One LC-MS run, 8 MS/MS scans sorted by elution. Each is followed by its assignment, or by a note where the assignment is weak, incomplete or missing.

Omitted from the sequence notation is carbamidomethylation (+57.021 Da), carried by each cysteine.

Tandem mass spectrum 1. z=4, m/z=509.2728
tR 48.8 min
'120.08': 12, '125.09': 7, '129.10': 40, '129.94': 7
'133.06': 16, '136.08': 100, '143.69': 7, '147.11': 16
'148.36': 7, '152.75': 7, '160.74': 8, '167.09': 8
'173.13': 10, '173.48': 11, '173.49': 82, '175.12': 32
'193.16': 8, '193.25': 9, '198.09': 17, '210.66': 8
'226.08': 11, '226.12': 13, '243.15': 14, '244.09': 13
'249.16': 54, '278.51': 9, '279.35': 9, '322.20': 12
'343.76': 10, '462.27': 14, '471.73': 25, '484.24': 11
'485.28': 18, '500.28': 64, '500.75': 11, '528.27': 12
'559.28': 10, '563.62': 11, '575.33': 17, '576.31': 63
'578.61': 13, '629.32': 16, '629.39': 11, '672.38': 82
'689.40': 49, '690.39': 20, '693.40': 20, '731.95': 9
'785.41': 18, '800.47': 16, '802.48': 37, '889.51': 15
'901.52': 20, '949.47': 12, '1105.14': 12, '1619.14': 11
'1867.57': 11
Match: YIDQEELNKTKPIWTR
Probability correct: 0.90
Matched intensity: 29%; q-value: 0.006; Measured neutral mass: 2033.062 Da
Annotated peaks:
y1	175.12
y4	575.33
y5	672.38
y6	800.47
y7	901.52
y11^2	693.40
a2	249.16
imm Y	136.08

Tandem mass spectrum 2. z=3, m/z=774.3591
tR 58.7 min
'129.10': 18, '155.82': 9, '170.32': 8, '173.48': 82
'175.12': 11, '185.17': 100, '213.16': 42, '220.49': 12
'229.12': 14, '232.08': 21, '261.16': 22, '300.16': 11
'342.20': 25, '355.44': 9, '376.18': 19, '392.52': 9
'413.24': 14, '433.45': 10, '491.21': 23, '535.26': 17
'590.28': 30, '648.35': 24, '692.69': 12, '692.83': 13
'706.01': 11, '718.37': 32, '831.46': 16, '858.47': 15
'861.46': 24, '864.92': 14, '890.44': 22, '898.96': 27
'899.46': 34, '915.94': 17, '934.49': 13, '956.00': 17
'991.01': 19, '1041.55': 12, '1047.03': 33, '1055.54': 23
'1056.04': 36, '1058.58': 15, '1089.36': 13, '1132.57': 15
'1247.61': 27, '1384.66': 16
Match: ACM[Oxidation]LTTATAHDGDVNVISWSR
Probability correct: 0.90
Matched intensity: 18%; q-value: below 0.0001; Measured neutral mass: 2320.055 Da
Annotated peaks:
y1	175.12
y4	535.26
y5	648.35
y7	861.46
y10	1132.57
y11	1247.61
y12	1384.66
y12^2	692.83
y16^2	864.92
b2	232.08
Further peaks fit a co-eluting peptide: LVEALCAEHQINLIKVDDNK (3+), giving b2 213.16, y2 261.16, b3 342.20, y3 376.18, b4 413.24, y4 491.21, y5 590.28, y6 718.37, y7 831.46, y9 1058.58

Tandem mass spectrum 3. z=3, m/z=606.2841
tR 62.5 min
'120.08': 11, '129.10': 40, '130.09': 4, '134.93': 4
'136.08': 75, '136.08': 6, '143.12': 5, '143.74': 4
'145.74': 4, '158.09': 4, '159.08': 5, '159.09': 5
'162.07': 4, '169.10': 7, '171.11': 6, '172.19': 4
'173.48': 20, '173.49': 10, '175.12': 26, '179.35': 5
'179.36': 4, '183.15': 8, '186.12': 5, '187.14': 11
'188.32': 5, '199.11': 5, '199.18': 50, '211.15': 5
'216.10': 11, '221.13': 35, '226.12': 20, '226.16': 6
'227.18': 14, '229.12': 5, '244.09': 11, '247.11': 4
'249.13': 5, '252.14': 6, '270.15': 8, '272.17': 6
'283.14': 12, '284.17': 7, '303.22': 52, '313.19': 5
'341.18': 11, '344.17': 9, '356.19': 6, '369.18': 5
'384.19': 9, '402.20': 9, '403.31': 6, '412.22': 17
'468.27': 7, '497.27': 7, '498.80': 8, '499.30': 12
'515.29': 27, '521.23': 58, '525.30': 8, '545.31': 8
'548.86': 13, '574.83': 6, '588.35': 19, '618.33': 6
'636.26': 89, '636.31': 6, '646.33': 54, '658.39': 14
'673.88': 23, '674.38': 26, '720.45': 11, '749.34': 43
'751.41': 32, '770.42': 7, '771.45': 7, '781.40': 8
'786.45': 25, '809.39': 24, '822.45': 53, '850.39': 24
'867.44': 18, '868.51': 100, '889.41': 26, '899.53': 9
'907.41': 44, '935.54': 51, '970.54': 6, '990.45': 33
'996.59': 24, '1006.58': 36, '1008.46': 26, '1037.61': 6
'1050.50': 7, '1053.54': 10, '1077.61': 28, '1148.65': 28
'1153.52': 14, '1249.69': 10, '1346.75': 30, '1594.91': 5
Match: KGTDIMYTGTLDCWR
Probability correct: 0.99
Matched intensity: 37%; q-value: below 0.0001; Measured neutral mass: 1815.830 Da
Annotated peaks:
y1	175.12
y3	521.23
y4	636.26
y5	749.34
y6	850.39
y7	907.41
y8	1008.46
b4	402.20
b5	515.29
b6	646.33
b7	809.39
y1-17	158.09
y2-17	344.17
y7-18	889.41
y8-18	990.45
y9-18	1153.52
b2-17	169.10
b3-17	270.15
b4-18	384.19
b5-18	497.27
b10-18	1050.50
a6	618.33
a7	781.40
imm Y	136.08
imm W	159.09

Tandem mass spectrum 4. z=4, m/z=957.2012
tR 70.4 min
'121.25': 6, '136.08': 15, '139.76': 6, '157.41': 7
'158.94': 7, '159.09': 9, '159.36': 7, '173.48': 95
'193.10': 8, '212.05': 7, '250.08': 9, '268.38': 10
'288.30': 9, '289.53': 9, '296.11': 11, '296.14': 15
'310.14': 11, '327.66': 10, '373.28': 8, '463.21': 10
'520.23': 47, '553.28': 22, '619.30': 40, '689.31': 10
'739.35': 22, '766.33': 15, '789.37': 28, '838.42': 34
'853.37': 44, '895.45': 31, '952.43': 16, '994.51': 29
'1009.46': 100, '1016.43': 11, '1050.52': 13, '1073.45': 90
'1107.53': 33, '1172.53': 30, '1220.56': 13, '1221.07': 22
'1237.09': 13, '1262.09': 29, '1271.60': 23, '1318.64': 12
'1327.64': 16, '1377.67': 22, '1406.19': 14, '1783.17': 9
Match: GTHTGVWVGVSGSETSEALSRDPETLVGYSM[Oxidation]VGCQR
Probability correct: 0.90
Matched intensity: 66%; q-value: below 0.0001; Measured neutral mass: 3824.776 Da
Annotated peaks:
y3	463.21
y4	520.23
y5	619.30
y6	766.33
y7	853.37
y8	1016.43
y9	1073.45
y10	1172.53
b3	296.14
b6	553.28
b7	739.35
b8	838.42
b9	895.45
b10	994.51
b22^2	1107.53
b26^2	1327.64
y7-64	789.37
y8-64	952.43
y9-64	1009.46
b25-18^2	1262.09
b26-18^2	1318.64
imm Y	136.08
imm W	159.09

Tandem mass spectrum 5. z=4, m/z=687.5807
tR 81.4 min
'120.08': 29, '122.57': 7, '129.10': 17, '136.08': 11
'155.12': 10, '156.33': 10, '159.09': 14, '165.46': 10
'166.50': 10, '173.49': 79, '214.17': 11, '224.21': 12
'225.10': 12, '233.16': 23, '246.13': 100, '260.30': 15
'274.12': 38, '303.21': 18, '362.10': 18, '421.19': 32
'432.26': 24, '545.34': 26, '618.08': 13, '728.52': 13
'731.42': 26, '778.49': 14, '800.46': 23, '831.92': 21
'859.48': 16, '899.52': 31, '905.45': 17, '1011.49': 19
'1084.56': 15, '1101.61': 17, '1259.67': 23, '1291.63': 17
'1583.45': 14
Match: CLFIQM[Oxidation]EFCDKGTLEQWIEKR
Probability correct: 0.99
Matched intensity: 50%; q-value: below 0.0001; Measured neutral mass: 2746.294 Da
Annotated peaks:
y2	303.21
y3	432.26
y4	545.34
y5	731.42
y6	859.48
y8	1101.61
y10	1259.67
y13^2	831.92
y14^2	905.45
b2	274.12
b3	421.19
a2	246.13
imm F	120.08
imm W	159.09

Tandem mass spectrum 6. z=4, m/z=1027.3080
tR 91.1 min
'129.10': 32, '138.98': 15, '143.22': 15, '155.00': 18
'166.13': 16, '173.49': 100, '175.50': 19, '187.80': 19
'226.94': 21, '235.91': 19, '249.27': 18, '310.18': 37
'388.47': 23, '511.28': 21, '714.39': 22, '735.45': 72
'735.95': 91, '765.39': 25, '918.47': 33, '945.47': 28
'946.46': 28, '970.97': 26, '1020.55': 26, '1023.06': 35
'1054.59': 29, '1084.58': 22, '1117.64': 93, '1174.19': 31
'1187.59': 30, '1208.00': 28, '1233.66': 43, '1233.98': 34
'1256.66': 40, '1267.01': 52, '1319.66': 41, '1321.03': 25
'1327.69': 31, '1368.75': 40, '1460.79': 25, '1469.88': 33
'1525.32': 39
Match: KDGNASGTTLLEALDCILPPTRPTDKPLRLPLQDVYK
Probability correct: 0.60
Measured neutral mass: 4105.203 Da
Annotated peaks:
y2	310.18
y12	1469.88
y12^2	735.45
y19^2	1117.64
y20^2	1174.19
y27^3	1054.59
b10	945.47
b12	1187.59
y1-18	129.10
p-17^4	1023.06
y12^2 iso1	735.95

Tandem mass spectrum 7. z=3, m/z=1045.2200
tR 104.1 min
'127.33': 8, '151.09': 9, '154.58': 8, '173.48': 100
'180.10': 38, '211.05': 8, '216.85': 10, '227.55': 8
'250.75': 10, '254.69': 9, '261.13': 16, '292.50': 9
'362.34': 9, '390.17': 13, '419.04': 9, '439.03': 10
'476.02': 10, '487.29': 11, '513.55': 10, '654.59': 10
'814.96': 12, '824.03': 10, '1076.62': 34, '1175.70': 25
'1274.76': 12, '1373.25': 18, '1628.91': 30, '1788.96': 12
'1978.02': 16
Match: LM[Oxidation]EPIYLVEIQCPEQVVGGIYGVLNRK
Probability correct: 0.90
Matched intensity: 34%; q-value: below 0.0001; Measured neutral mass: 3132.638 Da
Annotated peaks:
y10	1076.62
y11	1175.70
y12	1274.76
y15	1628.91
y15^2	814.96
y16	1788.96
b2	261.13
b3	390.17
int(PIYL)	487.29

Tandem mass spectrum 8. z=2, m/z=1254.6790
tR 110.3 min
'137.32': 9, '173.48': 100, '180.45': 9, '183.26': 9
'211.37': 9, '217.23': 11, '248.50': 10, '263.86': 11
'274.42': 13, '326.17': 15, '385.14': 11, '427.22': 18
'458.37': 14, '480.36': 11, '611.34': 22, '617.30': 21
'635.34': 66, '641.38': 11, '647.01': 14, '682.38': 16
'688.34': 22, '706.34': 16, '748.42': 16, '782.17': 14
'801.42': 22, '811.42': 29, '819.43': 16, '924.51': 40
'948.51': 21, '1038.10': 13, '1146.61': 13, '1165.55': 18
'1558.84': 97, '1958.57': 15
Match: ISTYSTIAIPSIEAIAELPLDYK
Probability correct: 0.60
Measured neutral mass: 2507.343 Da
Annotated peaks:
y5	635.34
y6	748.42
y8	948.51
y14	1558.84
b8-18	819.43
int(PLD)	326.17
int(PSIE)	427.22
int(PSIEAI)	611.34

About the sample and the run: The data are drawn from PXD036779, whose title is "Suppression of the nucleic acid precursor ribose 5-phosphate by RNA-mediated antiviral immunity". Sample source (organism): Homo sapiens. The study asks how the antiviral kinase PKR changes host glucose metabolism, and proposes that it phosphorylates and inhibits ribose 5-phosphate isomerase A (RPIA). In this proteomics part, split-Venus-tagged RPIA was co-expressed in PKR-suppressed HEK293 cells with either wild-type PKR or kinase-dead PKR (K296R). Complexes were captured by GFP-Trap to map phosphorylated residues. GFP-Trap capture from RIPA lysates; TCEP/CAA reduction-alkylation, trypsin digestion; nanoLC on Acclaim PepMap C18 (50 cm), 98 min gradient; Orbitrap Fusion Tribrid, DDA; Byonic search for phosphosites. Sample conditions: strain: HEK293 (PKR suppressed); material: cells; time: 48 h after transfection; extract: GFP-Trap pull-down, tryptic digest. The digesting enzyme was trypsin. Acquired on Orbitrap Fusion.